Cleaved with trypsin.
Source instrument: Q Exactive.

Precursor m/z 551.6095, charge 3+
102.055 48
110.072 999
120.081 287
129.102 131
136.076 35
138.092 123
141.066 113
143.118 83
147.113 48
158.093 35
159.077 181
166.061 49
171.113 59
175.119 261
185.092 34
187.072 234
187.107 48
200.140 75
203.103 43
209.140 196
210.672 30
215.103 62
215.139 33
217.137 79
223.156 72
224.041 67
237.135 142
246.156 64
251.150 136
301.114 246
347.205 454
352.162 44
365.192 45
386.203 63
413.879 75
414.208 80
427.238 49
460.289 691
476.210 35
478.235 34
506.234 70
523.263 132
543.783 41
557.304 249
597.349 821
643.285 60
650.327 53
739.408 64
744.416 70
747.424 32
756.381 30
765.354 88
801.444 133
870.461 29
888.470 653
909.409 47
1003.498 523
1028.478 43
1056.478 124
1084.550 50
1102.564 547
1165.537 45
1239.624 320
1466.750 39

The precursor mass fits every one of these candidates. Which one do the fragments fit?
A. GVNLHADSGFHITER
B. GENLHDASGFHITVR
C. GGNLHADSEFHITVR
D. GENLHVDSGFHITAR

D = GENLHVDSGFHITAR.

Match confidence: 99%
What each peak is: immonium E = 102.055 | immonium H = 110.072 | immonium F = 120.081 | y1-NH3 = 158.093 | a2 = 159.077 | y1 = 175.119 | b2 = 187.072 | int VD-CO = 187.107 | int HV-CO = 209.140 | int VD = 215.103 | int IT = 215.139 | int LH-CO = 223.156 | int HV = 237.135 | y2 = 246.156 | int LH = 251.150 | b3 = 301.114 | y3 = 347.205 | int HVD = 352.162 | int NLH = 365.192 | y4 = 460.289 | y5 = 597.349 | b6 = 650.327 | y6 = 744.416 | b7 = 765.354 | y7 = 801.444 | y8-H2O = 870.461 | y8 = 888.470 | b9 = 909.409 | y9 = 1003.498 | a10 = 1028.478 | b10 = 1056.478 | y10-H2O = 1084.550 | y10 = 1102.564 | y11 = 1239.624 | y13 = 1466.750